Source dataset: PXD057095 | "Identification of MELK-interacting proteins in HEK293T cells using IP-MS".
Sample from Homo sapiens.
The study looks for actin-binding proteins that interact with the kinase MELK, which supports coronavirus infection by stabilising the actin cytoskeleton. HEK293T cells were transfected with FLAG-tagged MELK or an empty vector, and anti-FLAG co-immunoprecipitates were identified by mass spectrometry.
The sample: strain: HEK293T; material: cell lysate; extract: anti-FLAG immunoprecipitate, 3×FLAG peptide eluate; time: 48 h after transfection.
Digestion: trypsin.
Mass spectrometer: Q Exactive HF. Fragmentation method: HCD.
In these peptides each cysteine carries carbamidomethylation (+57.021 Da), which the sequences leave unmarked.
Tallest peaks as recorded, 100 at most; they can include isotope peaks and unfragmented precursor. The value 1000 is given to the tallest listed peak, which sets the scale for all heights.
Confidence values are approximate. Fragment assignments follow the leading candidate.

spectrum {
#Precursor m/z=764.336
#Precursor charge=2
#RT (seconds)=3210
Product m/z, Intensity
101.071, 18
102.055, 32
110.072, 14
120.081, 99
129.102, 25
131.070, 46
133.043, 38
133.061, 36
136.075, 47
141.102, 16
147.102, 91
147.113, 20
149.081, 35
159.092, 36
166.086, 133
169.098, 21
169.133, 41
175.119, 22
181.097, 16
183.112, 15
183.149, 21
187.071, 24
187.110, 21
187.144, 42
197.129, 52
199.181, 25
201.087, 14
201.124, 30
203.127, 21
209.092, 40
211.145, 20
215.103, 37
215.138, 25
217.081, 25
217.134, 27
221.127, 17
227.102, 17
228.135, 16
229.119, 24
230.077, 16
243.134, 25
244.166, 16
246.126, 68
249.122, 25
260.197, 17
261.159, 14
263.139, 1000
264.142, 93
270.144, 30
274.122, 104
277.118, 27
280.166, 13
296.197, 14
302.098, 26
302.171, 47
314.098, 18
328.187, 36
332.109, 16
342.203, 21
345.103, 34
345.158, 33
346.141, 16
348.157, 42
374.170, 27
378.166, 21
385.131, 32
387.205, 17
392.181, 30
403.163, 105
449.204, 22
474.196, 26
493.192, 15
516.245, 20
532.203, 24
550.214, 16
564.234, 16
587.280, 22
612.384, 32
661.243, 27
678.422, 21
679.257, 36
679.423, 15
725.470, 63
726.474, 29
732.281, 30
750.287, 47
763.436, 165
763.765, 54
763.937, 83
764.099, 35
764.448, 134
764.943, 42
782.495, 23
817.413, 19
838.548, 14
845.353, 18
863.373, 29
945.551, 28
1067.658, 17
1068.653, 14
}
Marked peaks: {"166.09": "y(1)", "263.14": "y(2)", "392.18": "y(3)", "187.07": "b(2)", "302.10": "b(3)", "550.21": "b(5)", "679.26": "b(6)", "750.29": "b(7)", "863.37": "b(8)", "374.17": "y(3)-18", "385.13": "b(4)-18", "532.20": "b(5)-18", "661.24": "b(6)-18", "732.28": "b(7)-18", "201.09": "int EA", "209.09": "int EP-18", "215.14": "int IE-28", "217.08": "int DT", "221.13": "int TF-28", "227.10": "int EP", "243.13": "int IE", "246.13": "int LC-28", "249.12": "int TF", "274.12": "int LC", "277.12": "int FE", "314.10": "int DDT-18", "332.11": "int DDT", "345.16": "int ALC", "348.16": "int FEA", "378.17": "int TFE", "387.21": "int LCI", "403.16": "int CIE", "449.20": "int TFEA", "493.19": "int DTFE", "516.25": "int LCIE", "102.06": "Imm-E", "120.08": "Imm-F", "133.04": "Imm-C(cam)", "264.14": "y(2) M+1"}
Peptide: ADDTFEALCIEPF
Posterior probability: 99%
Calculated mass: 1526.6599 Da; Backbone bonds with an ion: 9 of 12; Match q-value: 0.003; Peptide ends: one end was not made by the enzyme; Residues the ladder does not order: A1-D2, T4-F5, C9-I10